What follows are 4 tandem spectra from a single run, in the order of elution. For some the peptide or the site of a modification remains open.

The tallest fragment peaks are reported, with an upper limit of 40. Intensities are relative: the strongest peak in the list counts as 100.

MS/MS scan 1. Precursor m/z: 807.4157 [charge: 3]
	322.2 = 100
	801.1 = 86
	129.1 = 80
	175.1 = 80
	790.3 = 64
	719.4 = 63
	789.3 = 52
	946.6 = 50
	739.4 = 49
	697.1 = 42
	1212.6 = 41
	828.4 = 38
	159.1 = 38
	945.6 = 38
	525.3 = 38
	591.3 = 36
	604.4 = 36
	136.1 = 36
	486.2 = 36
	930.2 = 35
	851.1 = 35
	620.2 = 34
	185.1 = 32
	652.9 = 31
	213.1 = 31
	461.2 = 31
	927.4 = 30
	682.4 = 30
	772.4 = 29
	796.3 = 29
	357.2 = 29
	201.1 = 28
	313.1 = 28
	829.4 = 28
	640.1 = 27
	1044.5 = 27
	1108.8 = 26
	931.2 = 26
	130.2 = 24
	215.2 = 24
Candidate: RDATFKPDYLDGLVMHVEKGK isolated at M+1
Reliability: fairly high
Annotation: a1 or y1-H2O (129.1); Y immonium (136.1); y4 (461.2); b5 (591.3); b10++ (604.4); b6 (719.4); b19+++ (739.4); b14++ (796.3); parent-H2O+++ (801.1); y7 (828.4); y15++ (851.1); y8 (927.4); b18++ (1044.5); b19++ (1108.8); y11 (1212.6)

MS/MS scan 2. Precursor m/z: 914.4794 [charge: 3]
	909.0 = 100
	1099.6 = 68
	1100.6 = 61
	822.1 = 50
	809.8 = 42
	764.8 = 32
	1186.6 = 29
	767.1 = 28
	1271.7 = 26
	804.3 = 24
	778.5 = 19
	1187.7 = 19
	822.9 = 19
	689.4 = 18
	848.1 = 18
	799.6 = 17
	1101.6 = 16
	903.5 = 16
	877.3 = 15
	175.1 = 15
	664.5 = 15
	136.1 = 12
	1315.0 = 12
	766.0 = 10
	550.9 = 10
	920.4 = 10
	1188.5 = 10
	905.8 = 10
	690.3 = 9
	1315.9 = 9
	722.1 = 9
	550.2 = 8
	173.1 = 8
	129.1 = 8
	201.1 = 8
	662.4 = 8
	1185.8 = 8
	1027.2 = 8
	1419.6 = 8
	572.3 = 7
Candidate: ISN[+0.9840]GEGVERVFQTHSPVVDSISVKR
Reliability: low
Also possible: ISNGEGVERVFQ[+0.9840]THSPVVDSISVKR - very low
These differ only in where the modification sits.
Annotation (first sequence): a2 (173.1); y1 (175.1); b2 (201.1); y12++ (662.4); y6 (689.4); y6 M+1 (690.3); b14++ (778.5); y7 (804.3); y22+++ (809.8); b15++ (822.1); y23+++ (848.1); y8 (903.5); b17++ (920.4); b19++ (1027.2); y10 (1099.6); y11 (1186.6); y11 M+1 (1187.7); y24++ (1315.0)

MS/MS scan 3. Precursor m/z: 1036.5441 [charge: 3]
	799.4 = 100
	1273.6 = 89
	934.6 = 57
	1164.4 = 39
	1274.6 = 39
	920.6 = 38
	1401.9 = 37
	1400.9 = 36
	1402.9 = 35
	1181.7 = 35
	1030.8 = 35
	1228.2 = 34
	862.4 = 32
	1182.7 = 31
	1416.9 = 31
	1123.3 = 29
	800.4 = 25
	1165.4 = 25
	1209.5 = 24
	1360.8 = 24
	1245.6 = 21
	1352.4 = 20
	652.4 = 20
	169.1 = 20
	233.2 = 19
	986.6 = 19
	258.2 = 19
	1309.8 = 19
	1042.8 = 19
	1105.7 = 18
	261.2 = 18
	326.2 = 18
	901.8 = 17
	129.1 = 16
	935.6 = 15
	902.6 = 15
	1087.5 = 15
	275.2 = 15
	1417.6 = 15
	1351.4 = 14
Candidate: SLNRIYDQMLRPEWPALGSVQYTIQK isolated at M+1
Reliability: fairly high
Annotation: y1-H2O (129.1); y2-NH3 (258.2); y2 (275.2); y5 (652.4); b7 (862.4); b14++ (901.8); b17++ (1042.8); b19-H2O++ (1105.7); y19++ (1123.3); b20++ (1164.4); b21++ (1228.2); b22++ or y22-H2O++ (1309.8); b23-H2O++ (1351.4); b24++ (1416.9)

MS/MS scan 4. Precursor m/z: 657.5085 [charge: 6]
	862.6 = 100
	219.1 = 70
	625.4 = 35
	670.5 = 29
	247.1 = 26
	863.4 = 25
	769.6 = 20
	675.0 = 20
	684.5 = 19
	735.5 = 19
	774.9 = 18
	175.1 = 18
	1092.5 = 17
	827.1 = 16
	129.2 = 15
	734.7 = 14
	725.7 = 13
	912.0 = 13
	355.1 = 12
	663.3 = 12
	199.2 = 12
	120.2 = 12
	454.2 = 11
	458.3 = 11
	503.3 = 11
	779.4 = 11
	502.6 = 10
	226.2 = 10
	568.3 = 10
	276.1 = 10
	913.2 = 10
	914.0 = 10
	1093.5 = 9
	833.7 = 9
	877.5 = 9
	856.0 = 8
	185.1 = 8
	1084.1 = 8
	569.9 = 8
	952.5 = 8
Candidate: LHK[+42.0106]AHYVLMNVEAPQEVIDELETTFRFNDAVIR
Reliability: very low
Annotation: F immonium (120.2); y1 (175.1); y4 (458.3); b9++ (568.3); b10++ (625.4); y11++ or y6-NH3 (670.5); b11++ (675.0); b13++ (774.9); y14++ (856.0); y18++ (1084.1)

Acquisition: The proteins underwent trypsin digestion. The instrument in this experiment was Orbitrap Fusion; ions were fragmented by HCD. Fragment tolerance: 0.5 m/z.